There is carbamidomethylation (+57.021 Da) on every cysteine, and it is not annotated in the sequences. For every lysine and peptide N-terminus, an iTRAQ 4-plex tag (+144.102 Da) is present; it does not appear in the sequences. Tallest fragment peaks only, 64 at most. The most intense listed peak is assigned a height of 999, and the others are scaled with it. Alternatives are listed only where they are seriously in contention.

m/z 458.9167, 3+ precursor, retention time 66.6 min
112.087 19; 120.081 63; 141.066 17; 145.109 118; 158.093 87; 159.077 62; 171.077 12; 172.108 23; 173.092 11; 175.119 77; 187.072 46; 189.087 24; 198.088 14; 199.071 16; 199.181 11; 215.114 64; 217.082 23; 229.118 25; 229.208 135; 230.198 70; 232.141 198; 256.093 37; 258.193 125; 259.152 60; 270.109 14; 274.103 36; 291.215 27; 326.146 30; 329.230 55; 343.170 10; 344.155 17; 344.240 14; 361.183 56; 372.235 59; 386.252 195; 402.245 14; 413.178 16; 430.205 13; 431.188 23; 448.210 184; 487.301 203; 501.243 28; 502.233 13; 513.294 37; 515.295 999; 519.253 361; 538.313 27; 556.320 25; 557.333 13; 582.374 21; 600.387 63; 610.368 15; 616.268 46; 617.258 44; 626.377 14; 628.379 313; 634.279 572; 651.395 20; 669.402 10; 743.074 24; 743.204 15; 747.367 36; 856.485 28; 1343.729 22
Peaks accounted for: 175.119 [y1 +R]; 232.141 [y2 +G]; 361.183 [y3 +E]; 519.253 [y5 +AS]; 634.279 [y6 +D]; 747.367 [y7 +I]; 258.193 [b1 +L]; 329.230 [b2 +A]; 386.252 [b3 +G]; 515.295 [b4 +E]; 628.379 [b5 +L]; 856.485 [b7 +ID]; 158.093 [y1-17]; 215.114 [y2-17]; 343.170 [y3-18]; 344.155 [y3-17]; 430.205 [y4-18]; 431.188 [y4-17]; 501.243 [y5-18]; 616.268 [y6-18]; 617.258 [y6-17]; 610.368 [b5-18]; 230.198 [a1]; 487.301 [a4]; 600.387 [a5]; 141.066 [int AS-18]; 159.077 [int AS]; 187.072 [int GE]; 189.087 [int SE-28]; 199.071 [int SE-18]; 217.082 [int SE]; 229.118 [int ID]; 256.093 [int DAS-18]; 274.103 [int DAS]; 112.087 [R-17 immonium]; 145.109 [intact tag]
Plausible peptides:
  LAGELIDASEGR [99%]
PTMs: only the fixed ones; Precursor mass error: +0.7 ppm; Bonds covered: 10 of 11; Species: Neisseria gonorrhoeae; Neutral mass: 1373.728 Da; Residues the ladder does not order: A8-S9

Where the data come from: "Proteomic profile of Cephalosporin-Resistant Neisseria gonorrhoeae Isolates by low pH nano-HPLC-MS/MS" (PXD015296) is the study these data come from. Taxonomy: Neisseria gonorrhoeae. The sample: material: cells; medium: GC agar; time: 20 h growth; extract: whole-cell lysate, tryptic peptides; itraq channels: reference strain ATCC 49226 (114) and three cephalosporin-resistant clinical isolates (115, 116, 117). The digest was prepared with trypsin. Instrument: Q Exactive.